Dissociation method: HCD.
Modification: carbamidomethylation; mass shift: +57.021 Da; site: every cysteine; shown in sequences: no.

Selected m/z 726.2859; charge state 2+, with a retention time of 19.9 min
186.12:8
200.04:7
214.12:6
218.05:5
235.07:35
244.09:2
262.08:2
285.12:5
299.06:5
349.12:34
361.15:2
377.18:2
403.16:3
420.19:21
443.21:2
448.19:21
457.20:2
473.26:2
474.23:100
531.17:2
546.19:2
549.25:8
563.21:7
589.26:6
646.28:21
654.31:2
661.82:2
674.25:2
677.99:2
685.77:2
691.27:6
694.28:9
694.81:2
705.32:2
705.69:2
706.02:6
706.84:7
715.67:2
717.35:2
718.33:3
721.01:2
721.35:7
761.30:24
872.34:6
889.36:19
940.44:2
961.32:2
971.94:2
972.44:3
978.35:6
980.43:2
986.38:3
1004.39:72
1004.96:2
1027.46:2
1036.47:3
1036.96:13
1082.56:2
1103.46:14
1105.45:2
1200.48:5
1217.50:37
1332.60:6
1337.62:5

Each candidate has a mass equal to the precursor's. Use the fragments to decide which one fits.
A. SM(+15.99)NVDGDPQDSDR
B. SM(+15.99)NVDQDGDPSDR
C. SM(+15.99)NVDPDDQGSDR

Candidate B: SM(+15.99)NVDQDGDPSDR. In terms of matched b and y ions, the counts are 9 for A, 15 for B and 9 for C.

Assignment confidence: very high, 99%
Marked peaks: 377.18: y3 | 474.23: y4 | 589.26: y5 | 646.28: y6 | 761.30: y7 | 889.36: y8 | 1004.39: y9 | 1103.46: y10 | 1217.50: y11 | 235.07: b2 | 349.12: b3 | 448.19: b4 | 563.21: b5 | 691.27: b6 | 978.35: b9 | 457.20: y4-17 | 872.34: y8-17 | 986.38: y9-18 | 1200.48: y11-17 | 285.12: b3-64 | 546.19: b5-17 | 674.25: b6-17 | 961.32: b9-17 | 420.19: a4 | 186.12: internal NV-28 | 214.12: internal NV | 244.09: internal DQ | 262.08: internal M(+15.99)N | 361.15: internal M(+15.99)NV